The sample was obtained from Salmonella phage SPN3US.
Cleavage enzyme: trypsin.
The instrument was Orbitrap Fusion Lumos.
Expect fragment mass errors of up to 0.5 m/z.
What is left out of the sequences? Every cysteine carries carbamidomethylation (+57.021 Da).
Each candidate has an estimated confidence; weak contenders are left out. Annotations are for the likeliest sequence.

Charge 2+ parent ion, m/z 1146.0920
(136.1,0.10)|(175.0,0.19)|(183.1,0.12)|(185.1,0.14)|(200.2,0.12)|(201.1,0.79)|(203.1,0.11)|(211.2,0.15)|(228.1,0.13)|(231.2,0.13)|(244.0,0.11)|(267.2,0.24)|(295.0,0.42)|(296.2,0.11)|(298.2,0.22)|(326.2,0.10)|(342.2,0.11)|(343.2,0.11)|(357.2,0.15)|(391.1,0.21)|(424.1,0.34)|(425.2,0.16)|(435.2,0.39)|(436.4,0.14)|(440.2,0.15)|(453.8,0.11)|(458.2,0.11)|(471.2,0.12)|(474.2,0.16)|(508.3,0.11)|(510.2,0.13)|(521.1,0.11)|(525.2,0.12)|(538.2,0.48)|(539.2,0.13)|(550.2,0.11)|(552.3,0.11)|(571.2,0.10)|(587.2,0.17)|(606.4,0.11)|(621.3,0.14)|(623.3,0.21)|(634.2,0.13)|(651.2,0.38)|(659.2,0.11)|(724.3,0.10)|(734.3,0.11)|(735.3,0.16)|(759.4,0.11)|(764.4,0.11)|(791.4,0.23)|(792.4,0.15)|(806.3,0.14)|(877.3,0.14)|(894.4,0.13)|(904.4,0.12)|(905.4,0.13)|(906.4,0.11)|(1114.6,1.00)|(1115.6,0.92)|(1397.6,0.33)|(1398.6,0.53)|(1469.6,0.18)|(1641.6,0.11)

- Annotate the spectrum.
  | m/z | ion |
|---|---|
| 1114.6 | y10 |
| 538.2 | b4 |
| 295.0 | b2 |
| 435.2 | y3 |
| 651.2 | b5 |
| 424.1 | b3 |
| 1397.6 | y13 |
| 791.4 | y7 |
| 623.3 | a5 |
| 175.0 | y1 |
| 735.3 | b6-NH3 or y14²⁺ |
| 792.4 | y7+i |
| 877.3 | b8-NH3 |
| 806.3 | b7-NH3 |
| 621.3 | y5 |
| 894.4 | b8 |
| 634.2 | b5-NH3 |
| 539.2 | b4+i |
| 904.4 | y8 |
| 734.3 | b6-H2O or y6 |
| 550.2 | y4 |
| 521.1 | b4-NH3 |
| 606.4 | y11-H2O²⁺ |
| 724.3 | a6 |

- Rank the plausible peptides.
  M[Oxidation]FENITAAPADPILGLADLFR
Confidence in the match: 0.99
Not ruled out: none